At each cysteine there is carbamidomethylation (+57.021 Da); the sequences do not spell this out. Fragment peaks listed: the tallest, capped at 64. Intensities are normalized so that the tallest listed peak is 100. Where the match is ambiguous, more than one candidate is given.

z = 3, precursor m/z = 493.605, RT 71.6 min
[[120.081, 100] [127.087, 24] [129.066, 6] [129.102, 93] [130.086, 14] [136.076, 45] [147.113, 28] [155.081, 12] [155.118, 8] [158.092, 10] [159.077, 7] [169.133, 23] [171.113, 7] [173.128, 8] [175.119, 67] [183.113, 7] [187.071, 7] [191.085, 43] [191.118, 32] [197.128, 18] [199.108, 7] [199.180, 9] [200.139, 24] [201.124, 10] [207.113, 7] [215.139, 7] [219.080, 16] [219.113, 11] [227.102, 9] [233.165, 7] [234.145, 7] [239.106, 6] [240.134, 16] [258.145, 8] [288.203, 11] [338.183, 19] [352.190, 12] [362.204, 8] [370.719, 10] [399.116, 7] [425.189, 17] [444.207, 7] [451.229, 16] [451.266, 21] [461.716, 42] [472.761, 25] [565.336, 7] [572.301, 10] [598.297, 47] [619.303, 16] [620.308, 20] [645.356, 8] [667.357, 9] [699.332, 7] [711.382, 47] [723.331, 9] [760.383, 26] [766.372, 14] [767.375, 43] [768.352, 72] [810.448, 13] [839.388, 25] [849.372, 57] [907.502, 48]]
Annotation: 175.119 is y1 +R | 451.229 is y3 +FE | 598.297 is y4 +F | 711.382 is y5 +L | 810.448 is y6 +V | 907.502 is y7 +P | 444.207 is b4 | 572.301 is b5 +K | 158.092 is y1-NH3 | 227.102 is b2-NH3 | 120.081 is imm(F)
Proposed sequence: KDAEKPVLFFER - 99%
Formula: C69H107N17O19
Calculated mass: 1477.7929 Da
Explained intensity: 27%
Cleavages seen: 7 of 11
Protein: Deoxycytidine kinase (DCK, P27707)
Neutral mass: 1477.793 Da
Cleavage: one end was not made by the enzyme
Residues the ladder does not order: K1-E4, F10-E11

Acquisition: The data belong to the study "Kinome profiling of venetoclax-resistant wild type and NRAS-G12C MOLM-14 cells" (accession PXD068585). Material from Homo sapiens was analysed. Conditions of this sample: strain: MOLM-14; material: cells; genotype: NRAS G12C; extract: multiplexed kinase inhibitor bead enrichment. Digested with trypsin. Run on Q Exactive HF, fragmented with HCD.